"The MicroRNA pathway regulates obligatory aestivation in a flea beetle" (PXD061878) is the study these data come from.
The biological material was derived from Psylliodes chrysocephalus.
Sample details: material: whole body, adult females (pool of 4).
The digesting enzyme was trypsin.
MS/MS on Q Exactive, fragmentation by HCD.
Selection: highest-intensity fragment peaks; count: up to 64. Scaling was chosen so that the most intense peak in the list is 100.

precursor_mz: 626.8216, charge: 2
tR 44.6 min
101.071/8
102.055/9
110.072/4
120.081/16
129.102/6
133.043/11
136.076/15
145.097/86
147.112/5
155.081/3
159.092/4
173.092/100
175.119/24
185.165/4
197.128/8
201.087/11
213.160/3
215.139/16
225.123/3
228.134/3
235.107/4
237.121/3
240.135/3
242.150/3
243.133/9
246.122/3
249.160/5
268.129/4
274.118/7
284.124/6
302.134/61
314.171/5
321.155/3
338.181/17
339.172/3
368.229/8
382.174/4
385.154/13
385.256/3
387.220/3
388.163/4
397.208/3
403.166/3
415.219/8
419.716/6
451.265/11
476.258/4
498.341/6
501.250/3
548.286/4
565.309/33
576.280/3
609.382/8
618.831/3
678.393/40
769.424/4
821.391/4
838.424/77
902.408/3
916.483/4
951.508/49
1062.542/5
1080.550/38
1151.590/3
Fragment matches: 175.12 -> y_1, 338.18 -> y_2, 451.27 -> y_3, 565.31 -> y_4, 678.39 -> y_5, 838.42 -> y_6, 419.72 -> y_6²⁺, 951.51 -> y_7, 476.26 -> y_7²⁺, 1080.55 -> y_8, 1151.59 -> y_9, 173.09 -> b_2, 302.13 -> b_3, 415.22 -> b_4, 321.16 -> y_2-NH3, 548.29 -> y_4-NH3, 821.39 -> y_6-NH3, 1062.54 -> y_8-H2O, 155.08 -> b_2-H2O, 284.12 -> b_3-H2O, 397.21 -> b_4-H2O, 145.10 -> a_2, 201.09 -> internal-AE, 215.14 -> internal-EL-CO, 225.12 -> internal-EL-H2O, 228.13 -> internal-LN, 243.13 -> internal-EL, 314.17 -> internal-AEL, 385.15 -> internal-ELC(cam)-H2O, 388.16 -> internal-C(cam)LN, 403.17 -> internal-ELC(cam), 501.25 -> internal-LC(cam)LN, 102.06 -> immonium E, 133.04 -> immonium C(cam), 136.08 -> immonium Y
Proposed peptide: TAELC(cam)LNLYR (99%)
Modifications: carbamidomethylation on C5
Error: +0.4 ppm
Backbone bonds with an ion: 9 of 9
Protein match: Glucose-6-phosphate 1-dehydrogenase (PSYICH_LOCUS7946, A0A9P0CYF4)
Protein positions: 15-24
Species: Psylliodes chrysocephalus
Neutral mass: 1251.629 Da
Order not shown by the fragments: none